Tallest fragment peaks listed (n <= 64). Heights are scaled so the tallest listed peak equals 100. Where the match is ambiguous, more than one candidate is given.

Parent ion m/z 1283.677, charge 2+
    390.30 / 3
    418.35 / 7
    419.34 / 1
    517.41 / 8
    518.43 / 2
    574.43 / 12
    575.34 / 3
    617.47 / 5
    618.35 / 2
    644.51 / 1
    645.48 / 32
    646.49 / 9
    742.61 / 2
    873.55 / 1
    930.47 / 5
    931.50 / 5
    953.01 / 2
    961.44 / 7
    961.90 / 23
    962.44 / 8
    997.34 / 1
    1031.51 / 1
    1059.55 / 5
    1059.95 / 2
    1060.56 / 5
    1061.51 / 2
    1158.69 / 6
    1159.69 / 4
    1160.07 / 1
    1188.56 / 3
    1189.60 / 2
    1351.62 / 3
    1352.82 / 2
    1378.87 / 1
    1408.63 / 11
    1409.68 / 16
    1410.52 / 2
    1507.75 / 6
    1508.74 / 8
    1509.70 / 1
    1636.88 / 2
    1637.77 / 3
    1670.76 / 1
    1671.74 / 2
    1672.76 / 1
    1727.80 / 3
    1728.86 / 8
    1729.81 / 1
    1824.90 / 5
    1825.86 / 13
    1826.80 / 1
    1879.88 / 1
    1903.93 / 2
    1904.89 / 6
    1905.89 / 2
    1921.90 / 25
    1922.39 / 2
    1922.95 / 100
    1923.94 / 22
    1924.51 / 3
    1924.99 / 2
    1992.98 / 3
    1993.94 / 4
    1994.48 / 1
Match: (+304.21)-LVGAPPGYVGYEEGGQLTEAVR (confident, 99%)
Mods: a TMTpro tag on the N-terminus
Molecular formula: C109[13C]7H181N27[15N]2O36
Calculated monoisotopic mass: 2565.3400 Da
Bonds covered: 12 of 21
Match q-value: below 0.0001
Taxon: Streptomyces formicae
Order taken from the database: G7-V9, G15-L17, T18-R22
Fragment ions:
575.34 y5
873.55 y8
930.47 y9
1188.56 y11
1351.62 y12
1408.63 y13
1727.80 y16
1824.90 y17
1921.90 y18
961.90 y18^2
1992.98 y19
418.35 b1
517.41 b2
574.43 b3
645.48 b4
1158.69 b9
1378.87 b11
1636.88 b13
1903.93 y18-18
1904.89 y18-17
390.30 a1
617.47 a4
419.34 b1 13C
518.43 b2 13C
646.49 b4 13C
1159.69 b9 13C
1189.60 y11 13C
1905.89 y18-17 13C

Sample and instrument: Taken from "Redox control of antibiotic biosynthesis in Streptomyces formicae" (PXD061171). Sampled organism(s): Streptomyces formicae. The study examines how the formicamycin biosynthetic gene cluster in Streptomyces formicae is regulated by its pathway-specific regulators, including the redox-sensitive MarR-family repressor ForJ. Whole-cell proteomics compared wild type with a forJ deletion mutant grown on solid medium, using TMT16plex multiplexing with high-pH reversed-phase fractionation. The protease here was trypsin. Data were collected with CID fragmentation on Orbitrap Eclipse. Fragment masses are of low resolution, good to about 0.5 m/z.